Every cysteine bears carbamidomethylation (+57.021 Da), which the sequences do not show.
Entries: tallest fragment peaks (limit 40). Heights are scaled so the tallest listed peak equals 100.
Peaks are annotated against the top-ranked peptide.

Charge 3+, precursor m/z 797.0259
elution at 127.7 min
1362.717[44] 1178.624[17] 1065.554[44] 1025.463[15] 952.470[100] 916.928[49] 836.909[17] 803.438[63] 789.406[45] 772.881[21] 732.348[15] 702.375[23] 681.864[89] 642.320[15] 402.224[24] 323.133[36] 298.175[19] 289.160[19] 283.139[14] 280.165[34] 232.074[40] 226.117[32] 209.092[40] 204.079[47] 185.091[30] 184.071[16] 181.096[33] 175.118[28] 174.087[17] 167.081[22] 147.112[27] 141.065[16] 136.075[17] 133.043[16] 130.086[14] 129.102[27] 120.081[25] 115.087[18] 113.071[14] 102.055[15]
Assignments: y1+ +K = 147.112; y8+ = 803.438; y8++ = 402.224; y14++ = 772.881; y15++ +Q = 836.909; y16++ +C = 916.928; y1-H2O+ = 129.102; y1-NH3+ = 130.086; b2-H2O+ = 209.092; b3-H2O+ = 323.133; a1+ = 102.055; internal PQG = 283.139; Imm-F = 120.081; Imm-C(cam) = 133.043
Best match: EPNSECQRPQCAEPQGFGAVK
Certainty: 90%
Alternatives: nothing close
Monoisotopic mass: 2388.0587 Da
Order not fixed by the main ion series: E1-E5, R8-E13, P14-V20
Further peaks fit a co-eluting peptide: CAPSLIYSPTTEVR (2+), giving y1+ = 175.118; b2+ = 232.074; y6+ = 702.375; y7+ = 789.406; y8+ = 952.470; y9+ = 1065.554; y12+ = 1362.717

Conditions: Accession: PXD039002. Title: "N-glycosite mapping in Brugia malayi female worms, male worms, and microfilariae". This sample is of Brugia malayi origin. Sample conditions: material: whole worms; time: adult male; treatment: PNGase F deglycosylation in 18O water; extract: total tryptic peptides (no enrichment). The protease here was trypsin. What were the spectra measured on? Q Exactive.